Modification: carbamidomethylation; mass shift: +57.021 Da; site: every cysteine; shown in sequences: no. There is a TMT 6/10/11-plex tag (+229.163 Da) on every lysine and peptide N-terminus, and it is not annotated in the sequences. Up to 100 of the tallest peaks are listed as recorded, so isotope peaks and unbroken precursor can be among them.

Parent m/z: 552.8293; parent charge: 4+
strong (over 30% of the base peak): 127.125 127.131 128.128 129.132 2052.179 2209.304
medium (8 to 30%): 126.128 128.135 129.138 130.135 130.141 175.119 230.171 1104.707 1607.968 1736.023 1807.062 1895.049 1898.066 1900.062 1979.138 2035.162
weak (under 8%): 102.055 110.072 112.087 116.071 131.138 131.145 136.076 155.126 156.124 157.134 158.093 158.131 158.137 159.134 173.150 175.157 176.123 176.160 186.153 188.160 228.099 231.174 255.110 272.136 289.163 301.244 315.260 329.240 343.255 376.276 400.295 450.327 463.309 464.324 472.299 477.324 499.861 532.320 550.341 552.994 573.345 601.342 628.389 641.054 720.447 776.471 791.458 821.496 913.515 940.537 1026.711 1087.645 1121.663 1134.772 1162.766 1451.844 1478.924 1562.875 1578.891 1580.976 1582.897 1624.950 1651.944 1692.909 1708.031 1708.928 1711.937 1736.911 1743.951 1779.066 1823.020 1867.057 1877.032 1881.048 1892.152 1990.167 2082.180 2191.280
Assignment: LEEYKKEQAINR
Probability: 90%
Molecular formula: C90[13C]12H169N22[15N]3O28
Calculated mass: 2207.2883 Da
Matched intensity: 49%
Protein: Small integral membrane protein 20 (SMIM20, Q8N5G0)
Order not shown by the fragments: Y4-K5
Peak labels:
mz,ion
175.12,y1
289.16,y2
1087.65,y7
343.26,b1
472.30,b2
601.34,b3
1121.66,b5
1478.92,b6
1607.97,b7
1736.02,b8
1807.06,b9
158.09,y1-NH3
272.14,y2-NH3
315.26,a1
573.35,a3
1708.03,a8
1779.07,a9
102.06,immonium E
112.09,immonium R-NH3
136.08,immonium Y
230.17,cleaved tag
126.13,tag reporter
127.13,tag reporter
127.13,tag reporter
128.13,tag reporter
128.14,tag reporter
129.13,tag reporter
129.14,tag reporter
130.14,tag reporter
130.14,tag reporter
131.14,tag reporter
131.15,tag reporter
176.12,y1 iso1
231.17,cleaved tag iso1

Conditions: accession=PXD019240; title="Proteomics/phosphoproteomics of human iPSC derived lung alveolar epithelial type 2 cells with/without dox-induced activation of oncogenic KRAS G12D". organism=Homo sapiens. The sample: strain: iPSC line with NKX2-1 GFP and SFTPC tdTomato reporters; material: iPSC-derived alveolar epithelial type 2 cells; genotype: doxycycline-inducible KRAS G12D in AAVS1; extract: whole proteome; tmt mix: doxycycline vs vehicle. Cleaved with trypsin. These spectra were measured on Q Exactive HF-X. Fragments with a clear isotope pattern were recalculated as singly charged ions.